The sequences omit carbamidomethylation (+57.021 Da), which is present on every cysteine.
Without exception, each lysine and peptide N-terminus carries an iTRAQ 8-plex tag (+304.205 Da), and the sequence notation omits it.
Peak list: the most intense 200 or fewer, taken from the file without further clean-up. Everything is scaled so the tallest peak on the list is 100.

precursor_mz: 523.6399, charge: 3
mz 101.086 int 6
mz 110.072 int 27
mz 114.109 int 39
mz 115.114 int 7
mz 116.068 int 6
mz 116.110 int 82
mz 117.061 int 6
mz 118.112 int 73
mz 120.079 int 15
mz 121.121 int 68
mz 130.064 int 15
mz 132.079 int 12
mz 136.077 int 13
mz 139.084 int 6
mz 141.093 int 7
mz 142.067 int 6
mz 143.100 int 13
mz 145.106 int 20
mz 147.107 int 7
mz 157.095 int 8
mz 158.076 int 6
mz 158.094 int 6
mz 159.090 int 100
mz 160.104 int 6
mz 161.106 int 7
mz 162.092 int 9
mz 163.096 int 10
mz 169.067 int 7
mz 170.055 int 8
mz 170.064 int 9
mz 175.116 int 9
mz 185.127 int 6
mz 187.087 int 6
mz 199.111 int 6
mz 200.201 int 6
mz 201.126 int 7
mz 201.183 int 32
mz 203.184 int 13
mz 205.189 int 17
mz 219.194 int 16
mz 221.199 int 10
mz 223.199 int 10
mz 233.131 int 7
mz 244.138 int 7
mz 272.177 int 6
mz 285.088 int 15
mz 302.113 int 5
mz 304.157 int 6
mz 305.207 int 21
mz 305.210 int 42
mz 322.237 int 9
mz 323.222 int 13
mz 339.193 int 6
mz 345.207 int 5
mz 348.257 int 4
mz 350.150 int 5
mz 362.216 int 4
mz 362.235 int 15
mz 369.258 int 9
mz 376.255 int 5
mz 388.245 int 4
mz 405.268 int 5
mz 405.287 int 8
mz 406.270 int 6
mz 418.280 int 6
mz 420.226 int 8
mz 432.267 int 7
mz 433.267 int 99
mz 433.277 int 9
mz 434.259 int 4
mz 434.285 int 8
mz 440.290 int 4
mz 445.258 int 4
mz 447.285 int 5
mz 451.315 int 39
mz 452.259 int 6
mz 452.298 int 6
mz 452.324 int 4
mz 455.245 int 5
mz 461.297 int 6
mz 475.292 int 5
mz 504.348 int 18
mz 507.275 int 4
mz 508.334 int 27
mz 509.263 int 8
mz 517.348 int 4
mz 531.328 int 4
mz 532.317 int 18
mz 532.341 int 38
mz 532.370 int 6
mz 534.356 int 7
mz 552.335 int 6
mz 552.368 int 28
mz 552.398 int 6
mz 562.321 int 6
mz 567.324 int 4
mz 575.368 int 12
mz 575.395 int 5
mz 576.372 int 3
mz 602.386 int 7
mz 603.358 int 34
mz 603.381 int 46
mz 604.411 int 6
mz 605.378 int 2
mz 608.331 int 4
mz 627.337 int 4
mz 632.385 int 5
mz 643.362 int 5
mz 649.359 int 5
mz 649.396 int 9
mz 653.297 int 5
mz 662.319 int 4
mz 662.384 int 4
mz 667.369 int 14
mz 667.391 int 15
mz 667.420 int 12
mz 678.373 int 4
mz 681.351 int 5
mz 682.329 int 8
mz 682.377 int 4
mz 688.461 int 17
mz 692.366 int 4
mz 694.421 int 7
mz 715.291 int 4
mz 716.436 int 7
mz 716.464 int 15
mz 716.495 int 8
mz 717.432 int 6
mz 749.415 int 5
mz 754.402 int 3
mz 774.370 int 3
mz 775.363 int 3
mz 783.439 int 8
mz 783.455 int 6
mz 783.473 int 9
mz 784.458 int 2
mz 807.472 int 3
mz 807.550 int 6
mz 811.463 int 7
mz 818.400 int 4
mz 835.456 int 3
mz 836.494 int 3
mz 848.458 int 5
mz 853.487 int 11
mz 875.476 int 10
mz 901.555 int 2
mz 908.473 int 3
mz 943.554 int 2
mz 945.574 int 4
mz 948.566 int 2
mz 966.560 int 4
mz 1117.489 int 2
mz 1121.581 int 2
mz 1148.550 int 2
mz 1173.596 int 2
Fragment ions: 451.315 y1, 552.368 y2, 667.391 y3, 853.487 y4, 966.560 y5, 433.267 b1, 532.341 b2, 603.381 b3, 716.464 b4, 534.356 y2-H2O, 649.396 y3-H2O, 835.456 y4-H2O, 948.566 y5-H2O, 504.348 a2, 159.090 imm(W), 114.109 tag reporter, 115.114 tag reporter, 116.110 tag reporter, 118.112 tag reporter, 121.121 tag reporter
Peptide call: QVALWDTK
Certainty: 90%
Chemical formula: C58[13C]14H117N17[15N]2O19 | Monoisotopic mass: 1567.9184 Da | Error: -13.0 ppm | Matched intensity: 40% | Bond coverage: 7 of 7 | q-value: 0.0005 | Source protein: Coronin (CORO1A, A0ABI7ZW73) | Organism: Felis catus | Neutral mass: 1567.898 Da | Residues whose order the peaks leave open: none

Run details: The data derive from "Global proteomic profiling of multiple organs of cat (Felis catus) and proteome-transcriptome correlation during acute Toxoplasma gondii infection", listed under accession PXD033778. Origin (species): Felis catus. Sample details: time: 7 days post-infection. Proteins were proteolysed with trypsin. Instrument for these spectra: TripleTOF 5600.